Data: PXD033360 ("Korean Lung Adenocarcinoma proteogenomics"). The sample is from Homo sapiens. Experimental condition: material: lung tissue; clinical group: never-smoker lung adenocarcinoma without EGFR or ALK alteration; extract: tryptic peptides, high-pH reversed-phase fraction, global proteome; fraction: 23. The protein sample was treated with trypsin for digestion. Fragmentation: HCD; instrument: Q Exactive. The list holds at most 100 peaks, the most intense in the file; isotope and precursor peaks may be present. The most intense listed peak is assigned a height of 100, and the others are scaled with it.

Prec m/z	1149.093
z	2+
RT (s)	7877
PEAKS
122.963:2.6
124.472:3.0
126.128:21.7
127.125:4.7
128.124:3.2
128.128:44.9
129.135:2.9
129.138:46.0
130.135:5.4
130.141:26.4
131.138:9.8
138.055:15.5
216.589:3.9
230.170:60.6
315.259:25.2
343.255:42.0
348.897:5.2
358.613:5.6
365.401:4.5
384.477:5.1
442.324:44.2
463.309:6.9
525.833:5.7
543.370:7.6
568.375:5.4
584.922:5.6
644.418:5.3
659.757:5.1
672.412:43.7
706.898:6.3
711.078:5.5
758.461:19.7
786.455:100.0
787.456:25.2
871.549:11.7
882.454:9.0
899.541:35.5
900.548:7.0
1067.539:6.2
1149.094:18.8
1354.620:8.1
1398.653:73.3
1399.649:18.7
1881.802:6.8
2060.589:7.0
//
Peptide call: [TMT6plex]-IVTENIPC[Carbamidomethyl]GTTGTTC[Carbamidomethyl]SK[TMT6plex] [99%]
Mods: a TMT 6/10/11-plex tag on the N-terminus, carbamidomethylation on C8, carbamidomethylation on C15 and a TMT 6/10/11-plex tag on K17
Calculated mass: 2296.1809 Da
Matched intensity: 87%
Bonds covered: 8 of 16
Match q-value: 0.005
Taxon: Homo sapiens
Labelled peaks: 126.13 is reporter, 127.13 is reporter, 128.12 is reporter, 128.13 is reporter, 129.14 is reporter, 129.14 is reporter, 130.14 is reporter, 130.14 is reporter, 131.14 is reporter, 230.17 is whole tag, 315.26 is a(1), 343.26 is b(1), 442.32 is b(2), 463.31 is y(2), 543.37 is b(3), 644.42 is a(4), 672.41 is b(4), 758.46 is a(5), 786.46 is b(5), 787.46 is b(5) isotope, 871.55 is a(6), 882.45 is y(6), 899.54 is b(6), 900.55 is b(6) isotope, 1149.09 is p++, 1398.65 is y(11), 1399.65 is y(11) isotope